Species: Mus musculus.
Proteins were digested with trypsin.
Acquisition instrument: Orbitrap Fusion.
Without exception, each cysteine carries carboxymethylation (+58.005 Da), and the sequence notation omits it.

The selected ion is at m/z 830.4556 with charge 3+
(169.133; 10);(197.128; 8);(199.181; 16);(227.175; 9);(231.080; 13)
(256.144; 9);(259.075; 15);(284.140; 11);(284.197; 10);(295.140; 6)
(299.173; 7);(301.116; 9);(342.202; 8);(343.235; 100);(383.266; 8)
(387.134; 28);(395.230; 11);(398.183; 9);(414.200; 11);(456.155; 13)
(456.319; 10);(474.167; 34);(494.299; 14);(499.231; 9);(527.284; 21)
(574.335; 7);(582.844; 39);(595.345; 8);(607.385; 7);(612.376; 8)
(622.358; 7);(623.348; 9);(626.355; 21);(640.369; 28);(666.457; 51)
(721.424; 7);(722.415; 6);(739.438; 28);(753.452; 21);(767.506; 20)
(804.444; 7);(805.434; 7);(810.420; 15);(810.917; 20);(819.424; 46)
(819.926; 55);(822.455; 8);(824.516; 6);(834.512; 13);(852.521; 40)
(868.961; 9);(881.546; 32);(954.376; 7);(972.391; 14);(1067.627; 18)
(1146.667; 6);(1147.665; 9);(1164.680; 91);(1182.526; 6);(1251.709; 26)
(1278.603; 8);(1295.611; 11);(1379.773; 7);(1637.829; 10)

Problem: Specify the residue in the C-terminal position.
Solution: Lysine, written K.

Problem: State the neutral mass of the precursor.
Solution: That works out to 2488.345 Da: (m/z − 1.00728) × 3.

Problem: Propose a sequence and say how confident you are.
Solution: LLDQGILVPCQSPWNTPLLPVK
How sure: 0.99

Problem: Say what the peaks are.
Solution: 169.133 int(VP-CO), 197.128 int(VP), 199.181 a2, 227.175 b2, 231.080 int(PC-CO), 256.144 int(PW-CO), 259.075 int(PC), 284.140 int(PW), 284.197 int(GIL), 299.173 int(QGI), 301.116 int(DQG), 342.202 b3, 343.235 y3, 383.266 int(GILV), 387.134 int(PCQ), 398.183 int(PWN), 414.200 int(LDQG), 456.319 y4, 474.167 int(PCQS), 499.231 int(QSPW), 527.284 b5, 574.335 y10-NH3++, 582.844 y10++, 612.376 a6, 622.358 b6-H2O, 626.355 y11++, 640.369 b6, 666.457 y6, 753.452 b7, 767.506 y7, 810.420 y14-H2O++, 810.917 y14-NH3++, 819.424 y14++, 819.926 y14++ M+1, 834.512 b8-H2O, 852.521 b8, 868.961 y15++, 881.546 y8, 1067.627 y9, 1146.667 y10-H2O, 1147.665 y10-H2O M+1, 1164.680 y10, 1251.709 y11, 1379.773 y12, 1637.829 y14

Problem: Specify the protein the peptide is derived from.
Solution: Gag-Pol polyprotein (gag-pro-pol, G4V4Z1), residues 738 to 759 (shared; other genes: 6).

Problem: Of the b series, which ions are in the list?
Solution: b2, b3, b5, b6, b7 and b8.

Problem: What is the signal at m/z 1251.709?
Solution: m/z: 1251.709 | Ion: y11 | Description: the last 11 residues (SPWNTPLLPVK), charge 1+